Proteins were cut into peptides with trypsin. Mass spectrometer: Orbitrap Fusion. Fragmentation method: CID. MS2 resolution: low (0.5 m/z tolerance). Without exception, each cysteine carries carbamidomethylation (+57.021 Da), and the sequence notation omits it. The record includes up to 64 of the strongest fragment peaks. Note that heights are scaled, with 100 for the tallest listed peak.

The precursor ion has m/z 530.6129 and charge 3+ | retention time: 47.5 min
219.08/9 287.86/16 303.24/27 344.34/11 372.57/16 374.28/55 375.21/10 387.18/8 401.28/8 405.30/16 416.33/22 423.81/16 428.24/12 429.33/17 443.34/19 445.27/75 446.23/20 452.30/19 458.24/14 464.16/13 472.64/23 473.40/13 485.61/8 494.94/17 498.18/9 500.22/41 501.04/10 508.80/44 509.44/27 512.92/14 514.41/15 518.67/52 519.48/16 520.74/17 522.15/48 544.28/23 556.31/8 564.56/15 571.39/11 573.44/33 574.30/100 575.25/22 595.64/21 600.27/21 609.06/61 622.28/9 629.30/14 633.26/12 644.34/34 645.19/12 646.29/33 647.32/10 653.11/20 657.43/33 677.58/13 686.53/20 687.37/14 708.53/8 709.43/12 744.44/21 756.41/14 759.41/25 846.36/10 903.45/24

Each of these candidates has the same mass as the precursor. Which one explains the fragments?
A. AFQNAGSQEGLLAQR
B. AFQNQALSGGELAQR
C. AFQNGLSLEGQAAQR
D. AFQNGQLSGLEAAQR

Answer: D

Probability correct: 99%
Assigned peaks: 219.08 = b2 | 287.86 = y5²⁺ | 303.24 = y2 | 344.34 = y6²⁺ | 374.28 = y3 | 375.21 = y3+i | 416.33 = y8²⁺ | 423.81 = b8²⁺ | 428.24 = y4-NH3 | 445.27 = y4 | 446.23 = y4+i | 452.30 = b9²⁺ | 508.80 = b10²⁺ | 556.31 = y5-H2O or y11-H2O²⁺ | 573.44 = b11²⁺ | 574.30 = y5 | 575.25 = y5+i | 609.06 = b12²⁺ | 622.28 = y12²⁺ | 629.30 = b6-NH3 | 644.34 = b13²⁺ | 646.29 = b6 | 647.32 = b6+i | 686.53 = y13²⁺ | 687.37 = y6 | 708.53 = b14²⁺ | 744.44 = y7 | 759.41 = b7 | 846.36 = b8 | 903.45 = b9